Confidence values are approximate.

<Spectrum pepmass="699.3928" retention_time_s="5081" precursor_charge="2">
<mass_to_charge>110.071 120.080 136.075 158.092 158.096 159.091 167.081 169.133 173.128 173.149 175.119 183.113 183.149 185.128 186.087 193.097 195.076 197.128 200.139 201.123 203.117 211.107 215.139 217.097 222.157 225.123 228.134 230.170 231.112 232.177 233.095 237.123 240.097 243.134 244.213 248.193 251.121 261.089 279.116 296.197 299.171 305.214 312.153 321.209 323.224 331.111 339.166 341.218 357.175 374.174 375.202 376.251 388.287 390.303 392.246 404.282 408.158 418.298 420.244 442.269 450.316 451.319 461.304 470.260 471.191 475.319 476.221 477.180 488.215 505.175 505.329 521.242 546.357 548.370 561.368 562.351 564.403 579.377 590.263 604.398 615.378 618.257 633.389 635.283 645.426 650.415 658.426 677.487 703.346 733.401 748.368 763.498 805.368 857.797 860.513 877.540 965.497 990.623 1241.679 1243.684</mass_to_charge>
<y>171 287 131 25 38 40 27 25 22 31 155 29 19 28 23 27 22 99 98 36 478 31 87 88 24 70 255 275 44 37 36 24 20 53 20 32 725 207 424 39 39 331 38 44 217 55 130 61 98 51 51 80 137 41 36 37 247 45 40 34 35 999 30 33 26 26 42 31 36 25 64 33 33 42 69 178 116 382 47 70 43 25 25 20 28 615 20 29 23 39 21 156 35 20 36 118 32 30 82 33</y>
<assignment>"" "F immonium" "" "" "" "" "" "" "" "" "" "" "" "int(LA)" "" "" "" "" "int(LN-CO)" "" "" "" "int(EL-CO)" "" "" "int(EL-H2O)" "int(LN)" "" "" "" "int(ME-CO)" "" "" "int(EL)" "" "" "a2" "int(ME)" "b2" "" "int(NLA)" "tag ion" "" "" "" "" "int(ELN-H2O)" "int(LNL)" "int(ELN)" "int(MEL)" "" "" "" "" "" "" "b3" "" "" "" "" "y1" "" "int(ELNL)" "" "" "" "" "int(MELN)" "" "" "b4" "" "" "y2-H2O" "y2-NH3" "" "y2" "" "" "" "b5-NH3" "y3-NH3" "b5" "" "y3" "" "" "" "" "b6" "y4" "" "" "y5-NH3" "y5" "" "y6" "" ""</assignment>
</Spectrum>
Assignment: FMELNLAQK[TMTpro]
Confidence: very high, 99%
Other possibilities: nothing close
Modified residues: a TMTpro tag on K9
Monoisotopic mass: 1396.7709 Da
From protein: Prefoldin subunit 3 (Vbp1, P61759)
Location: 61-69
Taxon: Mus musculus
Precursor neutral mass: 1396.771 Da
Residues whose order the peaks leave open: F1-M2

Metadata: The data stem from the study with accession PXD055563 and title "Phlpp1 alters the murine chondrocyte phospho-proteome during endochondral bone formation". This sample is of Mus musculus origin. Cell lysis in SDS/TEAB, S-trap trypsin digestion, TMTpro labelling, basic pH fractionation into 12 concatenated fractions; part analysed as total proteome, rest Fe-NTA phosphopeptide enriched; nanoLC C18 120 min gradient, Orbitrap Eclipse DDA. Conditions of this sample: material: chondrocytes; extract: total protein (unenriched); fraction: 09. The protein sample was treated with trypsin for digestion.